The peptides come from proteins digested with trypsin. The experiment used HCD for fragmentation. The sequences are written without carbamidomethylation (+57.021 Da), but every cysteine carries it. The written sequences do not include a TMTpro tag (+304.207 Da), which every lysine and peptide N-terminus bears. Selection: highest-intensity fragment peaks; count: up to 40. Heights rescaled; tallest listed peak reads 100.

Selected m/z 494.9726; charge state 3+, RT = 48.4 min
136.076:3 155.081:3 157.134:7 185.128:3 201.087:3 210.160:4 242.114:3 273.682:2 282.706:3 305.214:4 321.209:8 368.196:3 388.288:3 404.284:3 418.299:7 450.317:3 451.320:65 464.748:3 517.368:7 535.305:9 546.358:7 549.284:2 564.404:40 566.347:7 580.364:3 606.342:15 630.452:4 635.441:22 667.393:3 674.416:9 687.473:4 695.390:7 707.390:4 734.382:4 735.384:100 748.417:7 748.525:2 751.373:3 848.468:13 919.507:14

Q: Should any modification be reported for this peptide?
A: No, none.

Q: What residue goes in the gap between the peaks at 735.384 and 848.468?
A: Difference 113.084, in line with leucine or isoleucine (L/I) (residue mass 113.084).

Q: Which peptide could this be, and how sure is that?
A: TEAEIALK
Reliability: very strong

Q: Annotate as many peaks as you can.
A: y(1)+ (451.320), y(2)+ (564.404), y(2)++ (282.706), y(3)+ (635.441), y(4)+ (748.525), b(2)+ (535.305), b(3)+ (606.342), b(4)+ (735.384), b(5)+ (848.468), b(6)+ (919.507), a(4)+ (707.390), internal-IA-CO (157.134), internal-IA (185.128), internal-EA (201.087), tag ion (305.214)

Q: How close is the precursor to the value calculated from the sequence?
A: The mass error is +0.6 ppm, as the calculated m/z is 494.9723.